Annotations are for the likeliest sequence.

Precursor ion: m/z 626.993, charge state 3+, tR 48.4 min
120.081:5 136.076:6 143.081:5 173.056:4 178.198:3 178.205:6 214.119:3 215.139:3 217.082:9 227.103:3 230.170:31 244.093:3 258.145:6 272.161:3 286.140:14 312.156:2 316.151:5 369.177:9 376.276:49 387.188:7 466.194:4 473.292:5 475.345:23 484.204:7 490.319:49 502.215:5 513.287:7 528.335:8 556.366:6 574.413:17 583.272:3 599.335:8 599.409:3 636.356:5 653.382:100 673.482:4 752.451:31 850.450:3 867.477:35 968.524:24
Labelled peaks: 376.276 [y1] | 475.345 [y2] | 574.413 [y3] | 673.482 [y4] | 143.081 [b2] | 214.119 [b3] | 120.081 [immonium F] | 230.170 [tag ion]
Top hit: AAAFEDQENETVVVK(+229.16)
Chance of being right: 0.90
Alternatives: none in contention
Mods: a TMT 6/10/11-plex tag on K15
Monoisotopic mass: 1877.9574 Da
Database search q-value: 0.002
From protein: Talin-1 (Tln1, P26039)
Residues: 2477-2491
Order not fixed by the main ion series: F4-T11

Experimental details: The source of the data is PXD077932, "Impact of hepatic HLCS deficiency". The sample originates from Mus musculus. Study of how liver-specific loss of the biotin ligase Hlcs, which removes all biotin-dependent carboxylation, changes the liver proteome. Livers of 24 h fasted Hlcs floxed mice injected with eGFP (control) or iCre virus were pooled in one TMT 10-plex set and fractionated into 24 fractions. The sample: run type: fraction series; material: liver; genotype: Hlcs floxed; time: 24 h fasted; tmt mix: eGFP-injected control and iCre-injected Hlcs liver knockout; fraction: 3. Proteins were proteolysed with trypsin. The fragmentation method was HCD, and the measurements were made on Orbitrap Fusion Lumos.